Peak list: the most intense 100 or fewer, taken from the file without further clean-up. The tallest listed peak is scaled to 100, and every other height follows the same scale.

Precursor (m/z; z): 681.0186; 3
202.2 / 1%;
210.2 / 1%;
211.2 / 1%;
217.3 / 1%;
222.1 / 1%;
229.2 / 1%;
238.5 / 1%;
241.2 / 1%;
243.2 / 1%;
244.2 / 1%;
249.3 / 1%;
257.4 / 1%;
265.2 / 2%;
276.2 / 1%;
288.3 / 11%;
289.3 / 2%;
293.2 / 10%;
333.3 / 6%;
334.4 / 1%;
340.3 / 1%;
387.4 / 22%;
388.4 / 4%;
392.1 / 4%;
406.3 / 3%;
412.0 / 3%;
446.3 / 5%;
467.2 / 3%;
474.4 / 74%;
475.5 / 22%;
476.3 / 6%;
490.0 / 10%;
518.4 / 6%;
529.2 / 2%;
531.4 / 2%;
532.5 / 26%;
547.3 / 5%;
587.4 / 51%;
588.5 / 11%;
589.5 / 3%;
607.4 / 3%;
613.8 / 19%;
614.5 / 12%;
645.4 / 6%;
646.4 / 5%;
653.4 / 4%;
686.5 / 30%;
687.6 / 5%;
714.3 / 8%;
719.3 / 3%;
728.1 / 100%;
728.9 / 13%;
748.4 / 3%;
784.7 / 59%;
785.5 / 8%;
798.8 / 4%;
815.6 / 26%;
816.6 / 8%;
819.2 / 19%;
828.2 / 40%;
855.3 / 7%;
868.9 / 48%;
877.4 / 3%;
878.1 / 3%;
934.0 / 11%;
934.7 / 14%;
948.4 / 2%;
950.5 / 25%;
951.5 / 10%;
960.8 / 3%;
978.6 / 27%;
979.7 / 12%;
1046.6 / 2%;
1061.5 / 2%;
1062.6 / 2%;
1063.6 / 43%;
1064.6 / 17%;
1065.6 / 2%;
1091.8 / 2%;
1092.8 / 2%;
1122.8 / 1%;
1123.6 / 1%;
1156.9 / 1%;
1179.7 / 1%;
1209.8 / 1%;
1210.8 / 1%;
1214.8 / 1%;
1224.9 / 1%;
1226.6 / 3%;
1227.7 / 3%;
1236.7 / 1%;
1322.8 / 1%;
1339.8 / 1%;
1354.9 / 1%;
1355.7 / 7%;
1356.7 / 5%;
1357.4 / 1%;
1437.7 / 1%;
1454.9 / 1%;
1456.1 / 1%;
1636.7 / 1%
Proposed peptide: (+57.02)-FQLTDC(+57.02)QIYEVLSVIR (confidence 0.65)
Ions assigned: 288.3 [y2+], 333.3 [b2+], 387.4 [y3+], 388.4 [y3+ isotope], 446.3 [b3+], 474.4 [y4+], 475.5 [y4+ isotope], 490.0 [y8++], 532.5 [b8++], 547.3 [b4+], 587.4 [y5+], 588.5 [y5+ isotope], 613.8 [b9++], 645.4 [b5-NH3+], 686.5 [y6+], 687.6 [y6+ isotope], 728.1 [b11++], 784.7 [b12++], 815.6 [y7+], 816.6 [y7+ isotope], 819.2 [b13-H2O++], 828.2 [b13++], 855.3 [y14++], 934.0 [b15++], 950.5 [b7+], 951.5 [b7+ isotope], 978.6 [y8+], 979.7 [y8+ isotope], 1046.6 [b8-NH3+], 1063.6 [b8+], 1064.6 [b8+ isotope], 1091.8 [y9+], 1092.8 [y9+ isotope], 1226.6 [b9+], 1355.7 [b10+], 1356.7 [b10+ isotope]

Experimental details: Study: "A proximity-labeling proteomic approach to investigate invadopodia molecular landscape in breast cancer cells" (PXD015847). Organism(s): Homo sapiens. Recorded for this sample: strain: MDA-MB-231; material: cells; extract: avidin pulldown of biotinylated proteins. Proteolytic enzyme: trypsin. Analysis was carried out on LTQ Orbitrap Velos. Fragment tolerance: 0.5 m/z.